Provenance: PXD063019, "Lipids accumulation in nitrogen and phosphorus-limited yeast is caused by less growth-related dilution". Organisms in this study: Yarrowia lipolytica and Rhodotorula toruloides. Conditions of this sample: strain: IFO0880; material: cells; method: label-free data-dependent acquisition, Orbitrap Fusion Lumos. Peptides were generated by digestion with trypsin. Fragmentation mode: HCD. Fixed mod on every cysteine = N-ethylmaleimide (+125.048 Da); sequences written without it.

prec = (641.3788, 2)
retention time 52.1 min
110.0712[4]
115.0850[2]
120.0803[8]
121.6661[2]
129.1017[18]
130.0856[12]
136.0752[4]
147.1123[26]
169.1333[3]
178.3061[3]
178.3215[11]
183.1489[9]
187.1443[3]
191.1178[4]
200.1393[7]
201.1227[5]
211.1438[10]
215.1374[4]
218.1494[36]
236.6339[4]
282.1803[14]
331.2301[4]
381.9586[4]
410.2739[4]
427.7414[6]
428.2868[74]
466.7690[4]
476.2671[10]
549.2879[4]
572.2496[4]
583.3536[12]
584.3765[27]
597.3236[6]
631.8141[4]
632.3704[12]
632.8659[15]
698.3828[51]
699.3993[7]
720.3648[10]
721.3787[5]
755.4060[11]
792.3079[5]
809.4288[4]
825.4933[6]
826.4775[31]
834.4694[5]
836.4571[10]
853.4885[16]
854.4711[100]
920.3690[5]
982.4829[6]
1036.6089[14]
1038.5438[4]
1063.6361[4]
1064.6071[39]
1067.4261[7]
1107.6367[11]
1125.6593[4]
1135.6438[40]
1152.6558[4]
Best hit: RLALEN(+0.98)GVPLAK
Chance of being right: 99%
Calculated mass: 1280.7452 Da | Intensity explained: 79% | Backbone bonds with an ion: 8 of 11 | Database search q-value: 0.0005 | Precursor neutral mass: 1280.743 Da
Annotation:
110.0712[4] ?
115.0850[2] ?
120.0803[8] ?
121.6661[2] ?
129.1017[18] y1-H2O
130.0856[12] y1-NH3
136.0752[4] ?
147.1123[26] y1
169.1333[3] ?
178.3061[3] ?
178.3215[11] ?
183.1489[9] int. PL-CO
187.1443[3] ?
191.1178[4] ?
200.1393[7] y2-H2O
201.1227[5] y2-NH3
211.1438[10] int. PL
215.1374[4] ?
218.1494[36] y2
236.6339[4] ?
282.1803[14] int. PLA
331.2301[4] y3
381.9586[4] ?
410.2739[4] y4-H2O
427.7414[6] b8²⁺
428.2868[74] y4
466.7690[4] ?
476.2671[10] b9²⁺
549.2879[4] ?
572.2496[4] ?
583.3536[12] b5
584.3765[27] y6
597.3236[6] ?
631.8141[4] ?
632.3704[12] precursor-H2O²⁺
632.8659[15] precursor-NH3²⁺
698.3828[51] b6
699.3993[7] y7
720.3648[10] ?
721.3787[5] ?
755.4060[11] b7
792.3079[5] ?
809.4288[4] ?
825.4933[6] ?
826.4775[31] a8
834.4694[5] ?
836.4571[10] b8-H2O
853.4885[16] ?
854.4711[100] b8
920.3690[5] ?
982.4829[6] ?
1036.6089[14] a10
1038.5438[4] ?
1063.6361[4] ?
1064.6071[39] b10
1067.4261[7] ?
1107.6367[11] y11-H2O
1125.6593[4] y11
1135.6438[40] b11
1152.6558[4] ?